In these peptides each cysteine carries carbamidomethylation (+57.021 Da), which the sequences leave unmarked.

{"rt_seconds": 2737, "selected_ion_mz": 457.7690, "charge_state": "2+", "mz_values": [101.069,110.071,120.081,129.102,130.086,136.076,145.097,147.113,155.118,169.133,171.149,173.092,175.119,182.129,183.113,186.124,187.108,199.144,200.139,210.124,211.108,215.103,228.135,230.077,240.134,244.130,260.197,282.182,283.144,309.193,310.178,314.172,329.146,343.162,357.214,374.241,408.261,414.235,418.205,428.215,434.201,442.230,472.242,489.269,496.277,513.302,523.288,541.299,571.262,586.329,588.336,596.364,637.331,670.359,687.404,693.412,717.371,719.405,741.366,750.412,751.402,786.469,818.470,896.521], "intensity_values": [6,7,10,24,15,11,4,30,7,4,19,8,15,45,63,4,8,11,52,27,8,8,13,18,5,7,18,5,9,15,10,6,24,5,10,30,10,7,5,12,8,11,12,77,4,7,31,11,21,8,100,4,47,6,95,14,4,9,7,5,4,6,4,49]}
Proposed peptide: QVVVDNLK (high)
Mods: none; Elemental formula: C40H71N11O13; Precursor mass error: +0.2 ppm; Bonds covered: 7 of 7; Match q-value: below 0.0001; Order not shown by the fragments: none
Assignments: a1 at 101.069, y1-H2O at 129.102, y1-NH3 at 130.086, y1 at 147.113, int. VV-CO at 171.149, int. VD-CO at 187.108, int. VV at 199.144, a2 at 200.139, b2-H2O at 210.124, b2-NH3 at 211.108, int. VD at 215.103, b2 at 228.135, int. DN at 230.077, y2 at 260.197, b3-H2O at 309.193, b3-NH3 at 310.178, int. VVD at 314.172, int. VDN at 329.146, int. DNL at 343.162, y3-NH3 at 357.214, y3 at 374.241, b4-H2O at 408.261, int. VVDN at 428.215, int. VDNL at 442.230, y4-NH3 at 472.242, y4 at 489.269, a5 at 513.302, b5-H2O at 523.288, b5 at 541.299, y5 at 588.336, b6-H2O at 637.331, y6 at 687.404, b7-H2O at 750.412, b7-NH3 at 751.402, y7 at 786.469

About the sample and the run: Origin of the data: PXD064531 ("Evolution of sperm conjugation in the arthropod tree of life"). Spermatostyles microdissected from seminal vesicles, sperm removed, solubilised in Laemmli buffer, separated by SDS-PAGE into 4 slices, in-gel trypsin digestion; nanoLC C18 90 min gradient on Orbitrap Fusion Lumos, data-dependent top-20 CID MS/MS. Sample details: organism: Cuerna striata; material: spermatostyles (pooled from several males); extract: SDS-PAGE gel slice, in-gel tryptic digest; fraction: gel slice 2. The sample was digested using trypsin. The instrument was Orbitrap Fusion Lumos.